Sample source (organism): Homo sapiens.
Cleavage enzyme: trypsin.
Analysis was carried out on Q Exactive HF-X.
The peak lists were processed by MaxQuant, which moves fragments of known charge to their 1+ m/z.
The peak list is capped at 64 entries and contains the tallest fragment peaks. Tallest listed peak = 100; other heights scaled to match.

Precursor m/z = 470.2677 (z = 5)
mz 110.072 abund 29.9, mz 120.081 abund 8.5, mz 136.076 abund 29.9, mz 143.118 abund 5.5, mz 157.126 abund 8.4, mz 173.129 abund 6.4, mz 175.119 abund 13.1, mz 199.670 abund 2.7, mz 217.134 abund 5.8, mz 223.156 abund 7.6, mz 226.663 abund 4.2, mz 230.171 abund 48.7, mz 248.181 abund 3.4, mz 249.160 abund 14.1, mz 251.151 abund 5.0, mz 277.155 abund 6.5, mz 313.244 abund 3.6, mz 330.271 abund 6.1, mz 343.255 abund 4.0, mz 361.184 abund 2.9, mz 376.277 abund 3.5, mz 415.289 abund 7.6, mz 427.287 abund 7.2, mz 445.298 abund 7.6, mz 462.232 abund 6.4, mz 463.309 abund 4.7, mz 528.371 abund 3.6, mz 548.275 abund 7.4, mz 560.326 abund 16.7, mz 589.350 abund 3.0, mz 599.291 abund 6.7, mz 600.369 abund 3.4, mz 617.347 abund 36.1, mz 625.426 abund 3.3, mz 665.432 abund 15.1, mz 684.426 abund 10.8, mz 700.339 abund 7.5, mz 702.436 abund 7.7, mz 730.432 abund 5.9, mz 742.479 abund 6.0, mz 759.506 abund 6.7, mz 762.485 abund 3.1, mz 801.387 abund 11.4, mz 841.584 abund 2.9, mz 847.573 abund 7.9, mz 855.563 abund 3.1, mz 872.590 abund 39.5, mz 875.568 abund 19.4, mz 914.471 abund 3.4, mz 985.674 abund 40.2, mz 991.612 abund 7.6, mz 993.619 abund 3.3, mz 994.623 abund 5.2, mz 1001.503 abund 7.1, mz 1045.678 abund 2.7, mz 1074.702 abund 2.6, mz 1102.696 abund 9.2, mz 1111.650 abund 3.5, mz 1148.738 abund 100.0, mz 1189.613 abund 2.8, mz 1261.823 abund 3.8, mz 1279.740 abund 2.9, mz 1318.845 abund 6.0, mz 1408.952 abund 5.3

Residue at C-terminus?
Arginine, R.

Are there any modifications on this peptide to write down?
Yes, the peptide carries a TMT 6/10/11-plex tag on K4.

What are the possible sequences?
HIGK[+229.1629]PLLGGPFSLTTHTGER 99%

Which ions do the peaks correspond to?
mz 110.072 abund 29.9 immonium H, mz 120.081 abund 8.5 immonium F, mz 136.076 abund 29.9 ?, mz 143.118 abund 5.5 ?, mz 157.126 abund 8.4 ?, mz 173.129 abund 6.4 ?, mz 175.119 abund 13.1 y1, mz 199.670 abund 2.7 ?, mz 217.134 abund 5.8 ?, mz 223.156 abund 7.6 a2, mz 226.663 abund 4.2 ?, mz 230.171 abund 48.7 tag ion, mz 248.181 abund 3.4 ?, mz 249.160 abund 14.1 ?, mz 251.151 abund 5.0 b2, mz 277.155 abund 6.5 ?, mz 313.244 abund 3.6 ?, mz 330.271 abund 6.1 ?, mz 343.255 abund 4.0 ?, mz 361.184 abund 2.9 y3, mz 376.277 abund 3.5 ?, mz 415.289 abund 7.6 ?, mz 427.287 abund 7.2 ?, mz 445.298 abund 7.6 ?, mz 462.232 abund 6.4 y4, mz 463.309 abund 4.7 ?, mz 528.371 abund 3.6 int IGK[+229.1629], mz 548.275 abund 7.4 ?, mz 560.326 abund 16.7 ?, mz 589.350 abund 3.0 ?, mz 599.291 abund 6.7 y5, mz 600.369 abund 3.4 ?, mz 617.347 abund 36.1 ?, mz 625.426 abund 3.3 int IGK[+229.1629]P, mz 665.432 abund 15.1 b4, mz 684.426 abund 10.8 ?, mz 700.339 abund 7.5 y6, mz 702.436 abund 7.7 ?, mz 730.432 abund 5.9 ?, mz 742.479 abund 6.0 ?, mz 759.506 abund 6.7 ?, mz 762.485 abund 3.1 b5, mz 801.387 abund 11.4 y7, mz 841.584 abund 2.9 ?, mz 847.573 abund 7.9 a6, mz 855.563 abund 3.1 ?, mz 872.590 abund 39.5 ?, mz 875.568 abund 19.4 b6, mz 914.471 abund 3.4 y8, mz 985.674 abund 40.2 ?, mz 991.612 abund 7.6 ?, mz 993.619 abund 3.3 ?, mz 994.623 abund 5.2 ?, mz 1001.503 abund 7.1 y9, mz 1045.678 abund 2.7 b8, mz 1074.702 abund 2.6 a9, mz 1102.696 abund 9.2 b9, mz 1111.650 abund 3.5 ?, mz 1148.738 abund 100.0 ?, mz 1189.613 abund 2.8 ?, mz 1261.823 abund 3.8 ?, mz 1279.740 abund 2.9 ?, mz 1318.845 abund 6.0 ?, mz 1408.952 abund 5.3 ?

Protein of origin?
Protein SCO1 homolog, mitochondrial (SCO1, O75880), residues 130 to 149.